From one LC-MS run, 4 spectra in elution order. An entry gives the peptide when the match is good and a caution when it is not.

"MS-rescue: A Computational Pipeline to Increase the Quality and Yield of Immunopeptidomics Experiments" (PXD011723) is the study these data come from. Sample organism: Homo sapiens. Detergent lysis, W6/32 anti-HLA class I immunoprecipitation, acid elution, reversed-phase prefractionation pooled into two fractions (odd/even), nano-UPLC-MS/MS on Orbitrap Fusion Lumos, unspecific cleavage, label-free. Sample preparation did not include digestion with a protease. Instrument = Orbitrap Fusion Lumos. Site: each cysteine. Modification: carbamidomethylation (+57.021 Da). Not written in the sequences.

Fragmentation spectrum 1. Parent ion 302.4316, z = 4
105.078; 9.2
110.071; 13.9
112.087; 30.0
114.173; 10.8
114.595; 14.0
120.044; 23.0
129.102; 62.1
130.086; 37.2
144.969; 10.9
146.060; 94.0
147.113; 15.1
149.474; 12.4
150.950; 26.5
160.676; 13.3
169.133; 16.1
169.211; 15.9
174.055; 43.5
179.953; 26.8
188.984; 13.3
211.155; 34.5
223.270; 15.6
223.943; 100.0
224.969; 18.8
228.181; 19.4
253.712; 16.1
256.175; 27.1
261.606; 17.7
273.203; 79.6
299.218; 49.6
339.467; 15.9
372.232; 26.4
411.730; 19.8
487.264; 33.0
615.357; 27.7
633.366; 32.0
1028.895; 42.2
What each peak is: none made
Suggested sequence: unidentified

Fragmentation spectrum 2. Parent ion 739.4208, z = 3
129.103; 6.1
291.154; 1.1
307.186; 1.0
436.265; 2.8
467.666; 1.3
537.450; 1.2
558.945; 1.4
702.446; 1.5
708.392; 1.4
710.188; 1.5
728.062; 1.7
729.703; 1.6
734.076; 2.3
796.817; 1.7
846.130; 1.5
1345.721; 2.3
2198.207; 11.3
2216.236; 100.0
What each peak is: none made
Suggested sequence: no peptide assigned

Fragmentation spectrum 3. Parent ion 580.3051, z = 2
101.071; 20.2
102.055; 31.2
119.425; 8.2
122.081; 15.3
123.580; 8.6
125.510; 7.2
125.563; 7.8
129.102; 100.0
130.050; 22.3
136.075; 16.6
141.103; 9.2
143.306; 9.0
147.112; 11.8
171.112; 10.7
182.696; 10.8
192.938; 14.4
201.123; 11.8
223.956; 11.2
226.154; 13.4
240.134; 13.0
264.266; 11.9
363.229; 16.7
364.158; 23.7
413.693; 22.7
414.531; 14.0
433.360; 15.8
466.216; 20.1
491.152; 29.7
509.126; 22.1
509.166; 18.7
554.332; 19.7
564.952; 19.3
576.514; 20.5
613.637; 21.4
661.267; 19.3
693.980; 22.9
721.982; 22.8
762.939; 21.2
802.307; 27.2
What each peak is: none made
Suggested sequence: no peptide assigned

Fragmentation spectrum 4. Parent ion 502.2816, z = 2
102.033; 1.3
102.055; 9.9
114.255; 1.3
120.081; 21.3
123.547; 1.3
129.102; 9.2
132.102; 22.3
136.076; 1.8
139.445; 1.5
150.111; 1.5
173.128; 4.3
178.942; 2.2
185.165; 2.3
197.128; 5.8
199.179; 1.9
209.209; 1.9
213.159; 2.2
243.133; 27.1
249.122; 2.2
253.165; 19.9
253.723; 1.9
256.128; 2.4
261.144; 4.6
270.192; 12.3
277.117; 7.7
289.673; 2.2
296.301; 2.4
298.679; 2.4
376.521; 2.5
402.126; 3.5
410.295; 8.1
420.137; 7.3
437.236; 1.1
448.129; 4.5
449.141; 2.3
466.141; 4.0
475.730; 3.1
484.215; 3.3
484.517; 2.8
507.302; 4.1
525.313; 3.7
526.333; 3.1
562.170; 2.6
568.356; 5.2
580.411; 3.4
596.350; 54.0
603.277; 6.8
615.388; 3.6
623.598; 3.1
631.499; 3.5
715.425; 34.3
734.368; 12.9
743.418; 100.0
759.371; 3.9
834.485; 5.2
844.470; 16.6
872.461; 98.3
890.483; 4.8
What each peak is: none made
Suggested sequence: no confident match